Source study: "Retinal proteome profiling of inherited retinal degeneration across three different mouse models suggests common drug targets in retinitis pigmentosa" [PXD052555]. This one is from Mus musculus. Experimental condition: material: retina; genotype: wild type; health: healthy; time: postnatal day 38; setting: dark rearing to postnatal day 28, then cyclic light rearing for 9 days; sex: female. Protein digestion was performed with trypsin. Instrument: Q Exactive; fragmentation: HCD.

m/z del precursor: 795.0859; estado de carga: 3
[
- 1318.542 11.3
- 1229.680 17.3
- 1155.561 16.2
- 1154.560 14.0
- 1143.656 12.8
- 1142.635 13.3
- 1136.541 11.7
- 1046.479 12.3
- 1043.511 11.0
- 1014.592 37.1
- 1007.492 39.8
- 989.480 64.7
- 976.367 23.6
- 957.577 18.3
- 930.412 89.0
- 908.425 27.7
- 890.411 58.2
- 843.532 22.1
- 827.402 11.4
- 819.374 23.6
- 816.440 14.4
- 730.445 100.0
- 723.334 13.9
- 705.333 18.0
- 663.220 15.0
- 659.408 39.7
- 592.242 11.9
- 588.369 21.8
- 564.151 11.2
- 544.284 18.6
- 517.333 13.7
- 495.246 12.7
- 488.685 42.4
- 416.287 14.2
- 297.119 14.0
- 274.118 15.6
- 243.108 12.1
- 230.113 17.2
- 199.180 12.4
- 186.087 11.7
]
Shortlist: {"E(cam)QASHLGGAVFSGAGNIAAATGLVK": 0.40, "(cam)-EQASHLGGAVFSGAGNIAAATGLVK": 0.10, "EQASH(cam)LGGAVFSGAGNIAAATGLVK": 0.05}
Neutral mass: 2382.236 Da
Ions assigned (top candidate): 730.445 -> y8; 989.480 -> b10-H2O; 890.411 -> b9-H2O; 1007.492 -> b10; 659.408 -> y7; 1014.592 -> y11; 908.425 -> b9; 819.374 -> b8-H2O; 843.532 -> y9; 588.369 -> y6; 957.577 -> y10; 705.333 -> b6-H2O; 1229.680 -> y14; 230.113 -> int. ATG; 1155.561 -> b11 isotope; 416.287 -> y4; 297.119 -> b2-H2O; 1154.560 -> b11; 723.334 -> b6; 517.333 -> y5; 1142.635 -> y13; 495.246 -> b10-H2O++; 243.108 -> int. AGN; 592.242 -> b5-H2O; 1136.541 -> b11-H2O; 186.087 -> int. GGA; 827.402 -> b17++